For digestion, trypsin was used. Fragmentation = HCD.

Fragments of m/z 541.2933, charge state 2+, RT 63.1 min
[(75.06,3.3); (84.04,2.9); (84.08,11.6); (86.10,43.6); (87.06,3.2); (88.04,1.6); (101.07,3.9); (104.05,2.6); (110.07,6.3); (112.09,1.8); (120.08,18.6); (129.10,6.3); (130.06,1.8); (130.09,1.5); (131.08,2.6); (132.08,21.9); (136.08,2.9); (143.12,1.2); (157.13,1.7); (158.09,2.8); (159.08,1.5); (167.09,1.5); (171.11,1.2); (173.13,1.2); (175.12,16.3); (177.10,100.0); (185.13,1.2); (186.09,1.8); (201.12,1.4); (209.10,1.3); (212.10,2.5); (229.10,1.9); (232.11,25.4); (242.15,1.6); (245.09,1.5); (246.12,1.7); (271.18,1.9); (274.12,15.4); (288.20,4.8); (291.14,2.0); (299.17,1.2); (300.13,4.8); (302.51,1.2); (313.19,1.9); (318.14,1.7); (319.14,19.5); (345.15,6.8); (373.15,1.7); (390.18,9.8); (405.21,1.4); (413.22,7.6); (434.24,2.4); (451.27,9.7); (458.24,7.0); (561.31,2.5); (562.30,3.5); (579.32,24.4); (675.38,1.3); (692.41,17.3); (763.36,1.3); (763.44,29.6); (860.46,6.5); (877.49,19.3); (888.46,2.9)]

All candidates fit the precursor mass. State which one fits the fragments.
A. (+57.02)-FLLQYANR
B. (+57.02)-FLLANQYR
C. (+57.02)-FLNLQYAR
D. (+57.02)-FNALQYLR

The answer is (+57.02)-FNALQYLR, option D.

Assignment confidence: strong, 85%
Peaks accounted for:
- immonium Q-NH3, 84.04
- immonium L/I, 86.10
- immonium N, 87.06
- immonium Q, 101.07
- immonium R-NH3, 112.09
- immonium F, 120.08
- immonium Y, 136.08
- internal-AL-CO, 157.13
- y_1-NH3, 158.09
- y_1, 175.12
- a_1, 177.10
- internal-AL, 185.13
- internal-NA, 186.09
- internal-LQ, 242.15
- y_2-NH3, 271.18
- y_2, 288.20
- a_2, 291.14
- internal-NAL, 299.17
- internal-ALQ, 313.19
- b_2, 319.14
- b_3-NH3, 373.15
- b_3, 390.18
- internal-LQY, 405.21
- y_3-NH3, 434.24
- y_3, 451.27
- y_4-H2O, 561.31
- y_4-NH3, 562.30
- y_4, 579.32
- y_5-NH3, 675.38
- y_5, 692.41
- y_6, 763.44
- y_7-NH3, 860.46
- y_7, 877.49